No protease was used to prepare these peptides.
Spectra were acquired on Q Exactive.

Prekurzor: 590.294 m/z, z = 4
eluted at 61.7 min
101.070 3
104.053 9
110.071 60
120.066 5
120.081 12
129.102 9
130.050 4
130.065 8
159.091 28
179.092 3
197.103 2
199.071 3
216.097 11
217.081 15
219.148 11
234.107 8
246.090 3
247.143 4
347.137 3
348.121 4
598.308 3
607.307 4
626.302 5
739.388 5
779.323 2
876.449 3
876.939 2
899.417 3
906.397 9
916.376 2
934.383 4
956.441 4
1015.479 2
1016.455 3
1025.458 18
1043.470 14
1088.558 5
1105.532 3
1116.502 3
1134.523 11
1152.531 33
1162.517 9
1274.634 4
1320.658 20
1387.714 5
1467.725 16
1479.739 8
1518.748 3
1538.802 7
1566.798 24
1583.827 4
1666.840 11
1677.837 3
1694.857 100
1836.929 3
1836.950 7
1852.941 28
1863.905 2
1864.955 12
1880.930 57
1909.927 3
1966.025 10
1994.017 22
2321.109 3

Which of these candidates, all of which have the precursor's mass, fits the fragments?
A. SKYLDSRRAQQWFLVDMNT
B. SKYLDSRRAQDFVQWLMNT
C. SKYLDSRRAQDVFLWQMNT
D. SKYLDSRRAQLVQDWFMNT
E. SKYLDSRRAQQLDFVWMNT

B, that is, SKYLDSRRAQDFVQWLMNT. Matching the b and y ions to the spectrum gives 7 for A, 9 for B, 7 for C, 5 for D and 6 for E.

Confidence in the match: 0.90
Assigned peaks: 120.066 (y1), 234.107 (y2), 607.307 (b5), 1320.658 (b11), 1467.725 (b12), 1566.798 (b13), 1694.857 (b14), 1880.930 (b15), 1994.017 (b16), 216.097 (y2-H2O), 217.081 (y2-NH3), 347.137 (y3-H2O), 348.121 (y3-NH3), 1677.837 (b14-NH3), 1863.905 (b15-NH3), 1538.802 (a13), 1852.941 (a15), 1966.025 (a16), 219.148 (int(FV-CO)), 246.090 (int(MN)), 247.143 (int(FV)), 101.070 (immonium Q), 104.053 (immonium M), 120.081 (immonium F), 159.091 (immonium W)